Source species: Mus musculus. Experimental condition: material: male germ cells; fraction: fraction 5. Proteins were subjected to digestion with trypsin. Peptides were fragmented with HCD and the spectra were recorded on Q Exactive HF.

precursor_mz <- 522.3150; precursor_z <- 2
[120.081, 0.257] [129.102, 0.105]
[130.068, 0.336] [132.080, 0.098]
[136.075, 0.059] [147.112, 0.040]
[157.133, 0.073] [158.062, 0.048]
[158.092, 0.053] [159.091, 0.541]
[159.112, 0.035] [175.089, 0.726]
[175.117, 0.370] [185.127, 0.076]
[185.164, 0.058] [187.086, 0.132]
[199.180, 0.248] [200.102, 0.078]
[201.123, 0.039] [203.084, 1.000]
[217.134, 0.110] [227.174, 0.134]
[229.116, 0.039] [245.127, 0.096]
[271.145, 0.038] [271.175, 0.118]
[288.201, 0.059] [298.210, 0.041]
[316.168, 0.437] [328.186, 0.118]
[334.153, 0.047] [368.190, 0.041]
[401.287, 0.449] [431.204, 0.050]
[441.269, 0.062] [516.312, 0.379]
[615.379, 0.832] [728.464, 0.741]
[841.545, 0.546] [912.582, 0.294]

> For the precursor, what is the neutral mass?
Result 1042.615 Da; calc: (m/z − 1.00728) × 2.

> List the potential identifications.
MALLVDLLR (0.99)

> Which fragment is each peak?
{"internal AL-CO": 157.133, "y1-NH3": 158.092, "a2": 175.089, "y1": 175.117, "internal AL": 185.127, "internal LL-CO": 199.180, "internal DL-CO": 201.123, "b2": 203.084, "internal LL": 227.174, "internal DL": 229.116, "y2-NH3": 271.175, "y2": 288.201, "internal ALL": 298.210, "b3": 316.168, "internal LVD": 328.186, "y3": 401.287, "internal LLVD": 441.269, "y4": 516.312, "y5": 615.379, "y6": 728.464, "y7": 841.545, "y8": 912.582}

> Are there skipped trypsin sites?
No missed sites.

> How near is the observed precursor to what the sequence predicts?
Calculated m/z: 522.3177; error: -5.2 ppm.

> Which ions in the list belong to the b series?
b2 and b3.

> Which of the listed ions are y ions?
y1, y2, y3, y4, y5, y6, y7 and y8.